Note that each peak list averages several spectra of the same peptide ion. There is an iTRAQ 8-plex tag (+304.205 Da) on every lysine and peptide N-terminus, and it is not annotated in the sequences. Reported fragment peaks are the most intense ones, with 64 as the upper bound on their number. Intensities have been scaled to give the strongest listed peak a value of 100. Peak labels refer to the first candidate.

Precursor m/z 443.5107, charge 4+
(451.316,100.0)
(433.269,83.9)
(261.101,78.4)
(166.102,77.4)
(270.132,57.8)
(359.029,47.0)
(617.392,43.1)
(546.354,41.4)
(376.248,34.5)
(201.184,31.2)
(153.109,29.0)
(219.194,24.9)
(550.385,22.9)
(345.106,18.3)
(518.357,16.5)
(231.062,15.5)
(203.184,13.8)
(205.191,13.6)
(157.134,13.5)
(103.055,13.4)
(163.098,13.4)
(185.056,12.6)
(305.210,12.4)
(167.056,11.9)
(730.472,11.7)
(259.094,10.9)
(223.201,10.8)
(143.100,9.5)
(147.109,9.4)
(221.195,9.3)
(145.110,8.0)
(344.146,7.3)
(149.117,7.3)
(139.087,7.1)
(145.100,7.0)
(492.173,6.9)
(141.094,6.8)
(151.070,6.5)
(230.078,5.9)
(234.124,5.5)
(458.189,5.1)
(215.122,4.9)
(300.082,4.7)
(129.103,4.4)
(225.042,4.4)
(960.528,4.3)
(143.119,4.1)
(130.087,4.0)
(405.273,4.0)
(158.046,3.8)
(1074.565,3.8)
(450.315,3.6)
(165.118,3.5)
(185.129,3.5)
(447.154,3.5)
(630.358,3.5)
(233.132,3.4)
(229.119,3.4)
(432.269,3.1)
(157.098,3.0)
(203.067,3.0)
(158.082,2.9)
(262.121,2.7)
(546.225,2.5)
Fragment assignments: 451.316 -> y1, 433.269 -> b2, 617.392 -> b4, 546.354 -> b3, 376.248 -> b1, 550.385 -> y2, 345.106 -> internal N(deam)DN, 518.357 -> a3, 305.210 -> intact tag, 730.472 -> b5, 344.146 -> internal LN(deam)D, 492.173 -> internal N(deam)DNF, 458.189 -> internal LN(deam)DN, 960.528 -> b7, 405.273 -> a2, 1074.565 -> b8
First choice: AGIALN(deam)DNFVK
Posterior probability: 0.75
Not ruled out: AGIALNDN(deam)FVK (confidence 0.20)
These differ only in where the modification sits.
Protein: Glyceraldehyde-3-phosphate dehydrogenase A (gapA, P0A9B2)
Location: 297-307
Taxon: Escherichia coli

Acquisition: Sample species: Escherichia coli. Precursor fragmentation: HCD.